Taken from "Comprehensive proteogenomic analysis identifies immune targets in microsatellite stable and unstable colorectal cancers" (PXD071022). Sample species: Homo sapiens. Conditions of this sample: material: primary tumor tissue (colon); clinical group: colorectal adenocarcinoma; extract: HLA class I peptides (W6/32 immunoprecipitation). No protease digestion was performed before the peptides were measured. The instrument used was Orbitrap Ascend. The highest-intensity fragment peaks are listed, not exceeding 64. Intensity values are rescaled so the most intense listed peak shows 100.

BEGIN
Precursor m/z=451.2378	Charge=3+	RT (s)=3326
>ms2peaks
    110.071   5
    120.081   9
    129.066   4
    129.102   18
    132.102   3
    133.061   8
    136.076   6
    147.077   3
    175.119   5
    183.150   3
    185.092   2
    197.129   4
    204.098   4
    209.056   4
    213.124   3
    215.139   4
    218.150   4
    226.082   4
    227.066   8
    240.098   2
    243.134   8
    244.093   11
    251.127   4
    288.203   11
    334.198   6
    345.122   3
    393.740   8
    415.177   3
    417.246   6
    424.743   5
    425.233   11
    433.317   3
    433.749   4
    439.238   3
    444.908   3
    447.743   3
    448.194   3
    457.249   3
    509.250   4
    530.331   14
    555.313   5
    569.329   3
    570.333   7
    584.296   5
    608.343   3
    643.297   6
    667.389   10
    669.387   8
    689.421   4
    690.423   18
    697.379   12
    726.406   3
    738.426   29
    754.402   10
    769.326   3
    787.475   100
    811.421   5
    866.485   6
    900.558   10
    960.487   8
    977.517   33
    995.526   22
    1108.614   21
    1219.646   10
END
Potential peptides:
- DQIEQAHLELR: very strong, 99%
Modifications: none
Formula: C57H94N18O20
Error: +1.8 ppm
Share of listed intensity explained: 40%
Cleavages seen: 9 of 10
Source protein: Cell division cycle 5-like protein (CDC5L, Q99459)
Order taken from the database: D1-Q2
Annotation:
y8-18 977.517
y6 738.426
y8 995.526
y9 1108.614
y4 530.331
y2 288.203
y7-17^2+ 425.233
b2 244.093
y5 667.389
y10-17 1219.646
b2-17 227.066
y5^2+ 334.198
y3 417.246
y7 866.485
y1 175.119
imm. H 110.071
y7-18^2+ 424.743
b2-18 226.082
y7^2+ 433.749